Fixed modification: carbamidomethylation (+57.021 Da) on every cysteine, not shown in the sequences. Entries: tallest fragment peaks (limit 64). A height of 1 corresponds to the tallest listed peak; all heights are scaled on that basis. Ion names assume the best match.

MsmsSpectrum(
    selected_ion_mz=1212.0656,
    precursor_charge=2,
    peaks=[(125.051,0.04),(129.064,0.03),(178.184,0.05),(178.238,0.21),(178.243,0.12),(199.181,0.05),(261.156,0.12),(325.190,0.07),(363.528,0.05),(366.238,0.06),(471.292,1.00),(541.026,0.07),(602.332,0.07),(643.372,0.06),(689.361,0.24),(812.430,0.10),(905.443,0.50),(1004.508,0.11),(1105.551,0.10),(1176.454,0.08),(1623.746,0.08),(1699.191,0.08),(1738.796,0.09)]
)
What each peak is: 261.156 = y2 +NK | 471.292 = y4 +PL | 602.332 = y5 +M | 689.361 = y6 +S | 905.443 = y8 +SE | 1004.508 = y9 +V | 1105.551 = y10 +T | 1623.746 = y15 | 199.181 = a2
Peptide: LLGEDSANSTDSQTVSESMPLNK [fairly high]
Mass error: -0.1 ppm
Neutral mass: 2422.117 Da

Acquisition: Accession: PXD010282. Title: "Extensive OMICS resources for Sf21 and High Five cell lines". The study covers Spodoptera frugiperda and Trichoplusia ni. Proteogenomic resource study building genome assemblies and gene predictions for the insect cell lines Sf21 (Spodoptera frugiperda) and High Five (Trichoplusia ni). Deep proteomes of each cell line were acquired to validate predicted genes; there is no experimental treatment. Sample conditions: strain: High Five; material: cells; extract: tryptic peptides, high pH reversed-phase prefractionated; method: MaxQuant Andromeda peak list, HCD FTMS. Protease: trypsin. The software merged each recognised isotope cluster into one peak at charge 1.